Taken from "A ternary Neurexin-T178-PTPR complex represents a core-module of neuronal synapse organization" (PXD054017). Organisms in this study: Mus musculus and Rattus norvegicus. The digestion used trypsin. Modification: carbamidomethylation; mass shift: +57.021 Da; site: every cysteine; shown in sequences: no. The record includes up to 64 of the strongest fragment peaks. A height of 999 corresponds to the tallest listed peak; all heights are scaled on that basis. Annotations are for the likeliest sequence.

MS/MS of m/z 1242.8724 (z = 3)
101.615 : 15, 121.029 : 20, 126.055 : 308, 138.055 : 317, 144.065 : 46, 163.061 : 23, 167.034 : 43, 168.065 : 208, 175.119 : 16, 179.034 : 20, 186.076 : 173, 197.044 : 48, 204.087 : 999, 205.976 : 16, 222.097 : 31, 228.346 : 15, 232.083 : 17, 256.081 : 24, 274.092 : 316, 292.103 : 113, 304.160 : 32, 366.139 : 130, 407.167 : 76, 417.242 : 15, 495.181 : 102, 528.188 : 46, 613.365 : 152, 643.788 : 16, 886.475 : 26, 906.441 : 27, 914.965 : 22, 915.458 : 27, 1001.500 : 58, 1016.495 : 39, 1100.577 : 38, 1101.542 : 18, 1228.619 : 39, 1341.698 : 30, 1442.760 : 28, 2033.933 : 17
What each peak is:
175.119 y1 +R
304.160 y2 +E
417.242 y3 +I
613.365 y5 +PV
886.475 y7 +SW
1001.500 y8 +D
1100.577 y9 +V
1228.619 y10 +Q
1341.698 y11 +L
1442.760 y12 +T
138.055 ox HexNAc fragment
144.065 ox HexNAc fragment
168.065 ox HexNAc-2H2O
186.076 ox HexNAc-H2O
204.087 ox HexNAc
274.092 ox NeuAc-H2O
292.103 ox NeuAc
366.139 ox HexHexNAc
528.188 ox Hex2HexNAc
914.965 Y0²⁺
1016.495 Y1²⁺
Proposed sequence: SGGNATLQVDSWPVIER, glycosylated (about 1898 Da of glycan, composition uncertain)
Conf.: 0.90
Alternative assignments: -
Measured neutral mass: 3725.595 Da